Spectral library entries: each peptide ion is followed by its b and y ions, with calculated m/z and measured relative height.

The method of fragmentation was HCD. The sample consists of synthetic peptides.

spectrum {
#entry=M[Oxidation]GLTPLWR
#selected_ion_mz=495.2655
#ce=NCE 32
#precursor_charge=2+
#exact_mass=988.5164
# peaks
> 175.119 / 220 = y1
> 205.064 / 340 = b2
> 286.171 / 110 = y4++
> 318.148 / 340 = b3
> 336.695 / 30 = y5++
> 361.198 / 310 = y2
> 419.196 / 70 = b4
> 474.282 / 60 = y3
> 571.335 / 999 = y4
> 672.383 / 779 = y5
> 785.467 / 180 = y6
> 842.488 / 210 = y7
}

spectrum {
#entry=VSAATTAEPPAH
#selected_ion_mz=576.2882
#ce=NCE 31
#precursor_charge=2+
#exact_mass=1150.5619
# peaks
> 156.077 / 100 = y1
> 187.108 / 140 = b2
> 227.114 / 20 = y2
> 258.145 / 140 = b3
> 324.167 / 50 = y3
> 329.182 / 100 = b4
> 421.219 / 999 = y4
> 430.230 / 30 = b5
> 550.262 / 120 = y5
> 621.299 / 200 = y6
> 722.347 / 310 = y7
> 823.394 / 350 = y8
> 894.432 / 150 = y9
> 965.469 / 90 = y10
> 1052.501 / 40 = y11
}

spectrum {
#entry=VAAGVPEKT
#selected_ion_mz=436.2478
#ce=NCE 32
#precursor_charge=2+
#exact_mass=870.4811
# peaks
> 120.066 / 150 = y1
> 171.113 / 480 = b2
> 237.632 / 10 = y4++
> 242.150 / 30 = b3
> 248.160 / 260 = y2
> 299.171 / 130 = b4
> 377.203 / 50 = y3
> 398.240 / 20 = b5
> 474.256 / 999 = y4
> 573.324 / 50 = y5
> 630.346 / 100 = y6
> 701.383 / 310 = y7
> 772.420 / 180 = y8
}

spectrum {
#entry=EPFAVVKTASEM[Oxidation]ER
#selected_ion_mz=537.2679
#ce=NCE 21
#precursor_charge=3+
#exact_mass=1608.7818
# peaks
> 334.139 / 55 = y5++
> 484.229 / 222 = y8++
> 533.763 / 999 = y9++
> 583.298 / 611 = y10++
> 618.816 / 333 = y11++
> 667.272 / 166 = y5
> 692.350 / 278 = y12++
> 740.877 / 111 = y13++
}

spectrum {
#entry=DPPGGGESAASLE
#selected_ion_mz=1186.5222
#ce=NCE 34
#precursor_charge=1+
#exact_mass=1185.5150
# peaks
> 148.060 / 30 = y1
> 213.087 / 300 = b2
> 261.145 / 60 = y2
> 310.140 / 230 = b3
> 348.177 / 40 = y3
> 367.161 / 100 = b4
> 419.214 / 30 = y4
> 424.183 / 140 = b5
> 481.204 / 140 = b6
> 577.283 / 30 = y6
> 610.247 / 529 = b7
> 697.279 / 400 = b8
> 706.325 / 70 = y7
> 768.316 / 889 = b9
> 820.368 / 20 = y9
> 839.353 / 999 = b10
> 877.390 / 20 = y10
> 926.385 / 390 = b11
> 974.443 / 390 = y11
> 1039.469 / 230 = b12
> 1071.495 / 340 = y12
}